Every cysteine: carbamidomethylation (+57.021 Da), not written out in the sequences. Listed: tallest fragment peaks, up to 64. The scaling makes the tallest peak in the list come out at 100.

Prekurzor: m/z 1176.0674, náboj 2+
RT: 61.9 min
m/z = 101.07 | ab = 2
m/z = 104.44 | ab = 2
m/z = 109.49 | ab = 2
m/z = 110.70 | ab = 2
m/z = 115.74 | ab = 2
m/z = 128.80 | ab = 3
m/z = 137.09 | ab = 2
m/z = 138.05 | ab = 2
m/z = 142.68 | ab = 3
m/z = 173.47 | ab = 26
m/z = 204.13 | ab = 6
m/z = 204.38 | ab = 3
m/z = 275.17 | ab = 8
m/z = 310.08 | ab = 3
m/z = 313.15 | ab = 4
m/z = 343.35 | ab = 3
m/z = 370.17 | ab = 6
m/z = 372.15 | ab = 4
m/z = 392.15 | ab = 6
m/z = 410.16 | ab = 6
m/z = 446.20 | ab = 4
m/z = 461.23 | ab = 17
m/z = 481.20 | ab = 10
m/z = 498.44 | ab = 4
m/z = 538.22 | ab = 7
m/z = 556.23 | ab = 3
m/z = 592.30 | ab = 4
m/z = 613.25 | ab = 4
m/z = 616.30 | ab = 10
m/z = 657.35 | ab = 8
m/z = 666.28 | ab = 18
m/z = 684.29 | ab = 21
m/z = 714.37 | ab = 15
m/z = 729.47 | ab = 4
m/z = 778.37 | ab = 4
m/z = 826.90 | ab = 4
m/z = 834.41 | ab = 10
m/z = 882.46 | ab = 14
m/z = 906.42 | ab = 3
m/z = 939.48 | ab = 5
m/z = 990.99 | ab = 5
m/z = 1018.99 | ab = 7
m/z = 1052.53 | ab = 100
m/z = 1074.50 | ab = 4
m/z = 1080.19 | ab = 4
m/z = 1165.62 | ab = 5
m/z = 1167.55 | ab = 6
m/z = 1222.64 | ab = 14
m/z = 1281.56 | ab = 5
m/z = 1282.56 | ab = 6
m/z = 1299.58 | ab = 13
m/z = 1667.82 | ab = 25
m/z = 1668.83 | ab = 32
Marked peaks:
| m/z | ion |
|---|---|
| 101.07 | Q immonium |
| 204.13 | y2 |
| 275.17 | y3 |
| 313.15 | int. PSGA |
| 370.17 | int. QGPS |
| 372.15 | b4 |
| 446.20 | int. P[Oxidation]GFQ |
| 461.23 | y5 |
| 538.22 | b6-H2O |
| 556.23 | b6 |
| 613.25 | b7 |
| 616.30 | int. P[Oxidation]GFQGL |
| 657.35 | y7 |
| 666.28 | b8-H2O |
| 684.29 | b8 |
| 714.37 | y8 |
| 834.41 | y18++ |
| 882.46 | y10 |
| 939.48 | y11 |
| 1018.99 | y23++ |
| 1052.53 | y12 |
| 1074.50 | y24-NH3++ |
| 1165.62 | y13 |
| 1167.55 | p-NH3++ |
| 1222.64 | y14 |
| 1281.56 | b14-H2O |
| 1282.56 | b14-NH3 |
| 1299.58 | b14 |
| 1667.82 | y18 |
| 1668.83 | y18 isotope |
Likeliest peptide: GEQGPSGAP[Oxidation]GFQGLP[Oxidation]GPAGPVGEAGK
Est. probability: 70%
Other candidates: none in contention
Observed mass: 2350.120 Da

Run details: The material is from Labeo rohita. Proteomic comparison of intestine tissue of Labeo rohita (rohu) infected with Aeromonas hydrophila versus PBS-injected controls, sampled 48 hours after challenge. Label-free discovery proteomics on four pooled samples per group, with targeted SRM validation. Proteins were subjected to digestion with trypsin. Instrument and fragmentation method: Orbitrap Fusion, HCD.